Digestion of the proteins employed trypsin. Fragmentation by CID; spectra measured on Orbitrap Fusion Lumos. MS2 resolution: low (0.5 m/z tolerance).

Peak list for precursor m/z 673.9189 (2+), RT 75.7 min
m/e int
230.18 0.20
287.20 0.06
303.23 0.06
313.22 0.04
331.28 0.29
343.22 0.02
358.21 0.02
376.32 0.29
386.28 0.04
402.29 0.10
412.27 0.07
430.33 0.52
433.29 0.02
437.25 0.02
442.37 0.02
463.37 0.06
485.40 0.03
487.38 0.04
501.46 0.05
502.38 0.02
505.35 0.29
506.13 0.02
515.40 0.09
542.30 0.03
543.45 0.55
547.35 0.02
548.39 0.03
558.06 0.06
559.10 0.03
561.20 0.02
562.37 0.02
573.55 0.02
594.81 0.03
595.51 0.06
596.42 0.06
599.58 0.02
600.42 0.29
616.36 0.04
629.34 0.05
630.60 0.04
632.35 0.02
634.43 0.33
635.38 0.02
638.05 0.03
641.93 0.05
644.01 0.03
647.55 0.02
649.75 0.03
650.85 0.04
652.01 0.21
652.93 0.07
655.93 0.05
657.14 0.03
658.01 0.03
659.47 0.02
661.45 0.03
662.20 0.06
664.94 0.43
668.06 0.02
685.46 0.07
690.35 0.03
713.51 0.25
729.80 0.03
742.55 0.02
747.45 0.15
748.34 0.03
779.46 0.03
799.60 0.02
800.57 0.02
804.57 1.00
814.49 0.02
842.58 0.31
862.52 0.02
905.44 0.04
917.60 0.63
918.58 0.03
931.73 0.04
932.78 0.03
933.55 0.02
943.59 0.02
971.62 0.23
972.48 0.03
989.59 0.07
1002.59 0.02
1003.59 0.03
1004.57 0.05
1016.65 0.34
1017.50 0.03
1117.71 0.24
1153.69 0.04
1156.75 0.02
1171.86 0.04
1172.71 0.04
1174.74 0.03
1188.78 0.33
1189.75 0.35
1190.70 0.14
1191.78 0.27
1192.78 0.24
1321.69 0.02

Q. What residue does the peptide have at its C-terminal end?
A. Lysine [K].

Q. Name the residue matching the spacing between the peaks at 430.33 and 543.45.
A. The residue mass of leucine or isoleucine (L/I) is 113.08, which matches the gap of 113.12.

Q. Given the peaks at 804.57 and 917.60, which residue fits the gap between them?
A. gap=113.03; residue=leucine or isoleucine (L/I); residue mass=113.08

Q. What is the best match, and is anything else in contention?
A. [TMT6plex]-TVIGIEEK[TMT6plex]
Est. probability: 99%

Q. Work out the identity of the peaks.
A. 804.57 y5, 917.60 y6, 543.45 b3, 430.33 b2, 664.94 p-H2O++, 1016.65 y7, 634.43 y3, 842.58 b6, 600.42 b4, 505.35 y2, 331.28 b1, 376.32 y1, 713.51 b5, 971.62 b7, 747.45 y4, 402.29 a2, 515.40 a3, 412.27 b2-H2O, 303.23 a1, 616.36 y3-H2O, 487.38 y2-H2O, 1017.50 y7 M+1, 748.34 y4 M+1, 972.48 b7 M+1, 918.58 y6 M+1, 943.59 a7, 635.38 y3 M+1

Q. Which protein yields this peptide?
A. Zinc finger-containing ubiquitin peptidase 1 (ZUP1, Q96AP4), residues 494 to 501.

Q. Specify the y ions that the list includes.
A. y1, y2, y3, y4, y5, y6 and y7.

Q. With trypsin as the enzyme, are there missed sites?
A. Missed cleavages: none.

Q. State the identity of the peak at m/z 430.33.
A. The ion at m/z 430.33 is b2, corresponding to the first 2 residues (TV), charge 1+.